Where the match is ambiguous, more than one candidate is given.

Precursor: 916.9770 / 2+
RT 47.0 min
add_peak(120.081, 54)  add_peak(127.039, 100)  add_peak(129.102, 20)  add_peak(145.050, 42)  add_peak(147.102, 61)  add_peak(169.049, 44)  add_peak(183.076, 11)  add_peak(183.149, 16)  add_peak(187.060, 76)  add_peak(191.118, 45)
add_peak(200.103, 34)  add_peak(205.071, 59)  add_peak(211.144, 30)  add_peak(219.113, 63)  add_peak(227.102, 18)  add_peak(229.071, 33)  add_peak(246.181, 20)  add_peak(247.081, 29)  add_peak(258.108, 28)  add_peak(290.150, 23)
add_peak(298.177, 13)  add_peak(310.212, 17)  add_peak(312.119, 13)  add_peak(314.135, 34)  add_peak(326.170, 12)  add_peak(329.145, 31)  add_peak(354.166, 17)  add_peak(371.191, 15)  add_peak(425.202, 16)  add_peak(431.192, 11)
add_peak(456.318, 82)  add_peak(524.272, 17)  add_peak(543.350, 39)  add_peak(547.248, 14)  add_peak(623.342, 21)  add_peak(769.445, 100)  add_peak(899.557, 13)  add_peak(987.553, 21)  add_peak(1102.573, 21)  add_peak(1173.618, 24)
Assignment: AFAQELADAFPESPLVK [99%]
Mods: none | Mass error: +2.1 ppm | Bond coverage: 10 of 16 | Source protein: arginine--tRNA ligase (AA0117_g4860, A0A177DCL7) | Residues: 82-98 | Order taken from the database: A1-F2, Q4-E5, A9-F10, P11-E12, P14-L15, V16-K17
Fragment assignments:
- y2+, 246.181
- y4+, 456.318
- y5+, 543.350
- y7+, 769.445
- y9+, 987.553
- y10+, 1102.573
- y11+, 1173.618
- b2+, 219.113
- b3+, 290.150
- b5+, 547.248
- y1-H2O+, 129.102
- a2+, 191.118
- internal ADA, 258.108
- internal SPL, 298.177
- internal PLV, 310.212
- internal PES, 314.135
- internal AQE, 329.145
- internal QEL, 371.191
- internal DAFP, 431.192
- internal PESPL, 524.272
- internal PESPLV, 623.342
- immonium F, 120.081

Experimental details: Conditions of this sample: organism: Alternaria alternata; material: resting conidia. For digestion, trypsin was used. Data acquired on Q Exactive.